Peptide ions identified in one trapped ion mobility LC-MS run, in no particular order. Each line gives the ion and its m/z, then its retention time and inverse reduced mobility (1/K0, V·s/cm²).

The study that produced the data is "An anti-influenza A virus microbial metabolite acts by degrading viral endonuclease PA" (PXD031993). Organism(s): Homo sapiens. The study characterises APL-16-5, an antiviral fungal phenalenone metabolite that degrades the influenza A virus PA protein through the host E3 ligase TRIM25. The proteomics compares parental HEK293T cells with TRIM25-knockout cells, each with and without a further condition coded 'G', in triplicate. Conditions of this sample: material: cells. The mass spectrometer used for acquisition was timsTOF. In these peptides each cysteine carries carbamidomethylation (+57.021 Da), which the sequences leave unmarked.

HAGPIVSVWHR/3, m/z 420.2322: 27.1 min, 1/K0 0.780
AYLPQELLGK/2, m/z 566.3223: 56.1 min, 1/K0 0.901
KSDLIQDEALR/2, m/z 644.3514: 25.8 min, 1/K0 0.963
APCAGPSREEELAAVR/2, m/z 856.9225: 23.3 min, 1/K0 1.154
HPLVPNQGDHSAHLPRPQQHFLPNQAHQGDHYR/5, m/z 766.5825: 23.8 min, 1/K0 1.049
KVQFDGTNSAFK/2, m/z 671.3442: 24.0 min, 1/K0 0.972
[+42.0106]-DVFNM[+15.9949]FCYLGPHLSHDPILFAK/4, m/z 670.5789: 69.4 min, 1/K0 0.900
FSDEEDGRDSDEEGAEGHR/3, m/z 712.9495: 8.0 min, 1/K0 0.937
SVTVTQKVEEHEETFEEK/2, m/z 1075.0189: 24.6 min, 1/K0 1.240
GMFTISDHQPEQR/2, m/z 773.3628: 30.8 min, 1/K0 1.052
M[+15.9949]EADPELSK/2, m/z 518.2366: 10.8 min, 1/K0 0.845
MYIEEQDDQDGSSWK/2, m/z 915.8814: 35.6 min, 1/K0 1.109
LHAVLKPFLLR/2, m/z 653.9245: 47.7 min, 1/K0 1.016
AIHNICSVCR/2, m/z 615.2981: 13.2 min, 1/K0 0.930
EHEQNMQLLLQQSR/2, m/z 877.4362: 36.8 min, 1/K0 1.102
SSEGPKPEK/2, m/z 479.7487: 5.2 min, 1/K0 0.807
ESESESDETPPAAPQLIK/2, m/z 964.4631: 40.1 min, 1/K0 1.134
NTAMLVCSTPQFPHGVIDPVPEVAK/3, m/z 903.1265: 69.4 min, 1/K0 1.052
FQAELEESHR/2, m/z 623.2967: 16.7 min, 1/K0 0.949
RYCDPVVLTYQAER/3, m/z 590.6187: 38.9 min, 1/K0 0.842
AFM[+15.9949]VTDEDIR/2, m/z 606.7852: 35.2 min, 1/K0 0.917
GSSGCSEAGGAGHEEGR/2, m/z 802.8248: 6.7 min, 1/K0 1.012
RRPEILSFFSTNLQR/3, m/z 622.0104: 60.5 min, 1/K0 0.867
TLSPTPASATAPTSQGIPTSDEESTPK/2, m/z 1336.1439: 38.6 min, 1/K0 1.329
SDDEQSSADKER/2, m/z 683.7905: 6.3 min, 1/K0 0.949
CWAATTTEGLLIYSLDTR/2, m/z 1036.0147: 81.6 min, 1/K0 1.223
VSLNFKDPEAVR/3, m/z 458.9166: 37.7 min, 1/K0 0.809
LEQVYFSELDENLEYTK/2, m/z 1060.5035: 69.3 min, 1/K0 1.214
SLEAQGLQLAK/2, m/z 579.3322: 21.2 min, 1/K0 0.920
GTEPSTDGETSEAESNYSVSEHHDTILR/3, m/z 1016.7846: 29.1 min, 1/K0 1.086
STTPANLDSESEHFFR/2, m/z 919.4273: 43.3 min, 1/K0 1.140
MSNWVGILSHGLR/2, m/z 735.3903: 67.4 min, 1/K0 1.087
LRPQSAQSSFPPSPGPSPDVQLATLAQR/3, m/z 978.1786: 58.5 min, 1/K0 1.074
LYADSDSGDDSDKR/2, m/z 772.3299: 8.0 min, 1/K0 1.048
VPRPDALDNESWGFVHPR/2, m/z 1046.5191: 50.3 min, 1/K0 1.227
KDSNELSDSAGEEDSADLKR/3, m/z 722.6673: 14.5 min, 1/K0 0.962
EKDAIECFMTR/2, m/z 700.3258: 40.2 min, 1/K0 0.985
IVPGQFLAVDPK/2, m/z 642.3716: 58.0 min, 1/K0 0.982
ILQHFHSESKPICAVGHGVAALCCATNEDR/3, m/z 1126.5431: 37.7 min, 1/K0 1.169
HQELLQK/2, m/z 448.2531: 8.7 min, 1/K0 0.805
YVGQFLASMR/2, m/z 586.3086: 54.1 min, 1/K0 0.911
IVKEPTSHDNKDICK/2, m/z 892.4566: 7.4 min, 1/K0 1.107
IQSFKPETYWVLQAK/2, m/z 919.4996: 59.2 min, 1/K0 1.165
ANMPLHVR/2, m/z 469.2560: 17.9 min, 1/K0 0.837
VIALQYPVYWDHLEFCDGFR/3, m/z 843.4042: 82.5 min, 1/K0 0.967
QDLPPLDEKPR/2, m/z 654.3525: 25.7 min, 1/K0 0.970
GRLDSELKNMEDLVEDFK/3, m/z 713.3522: 56.5 min, 1/K0 0.955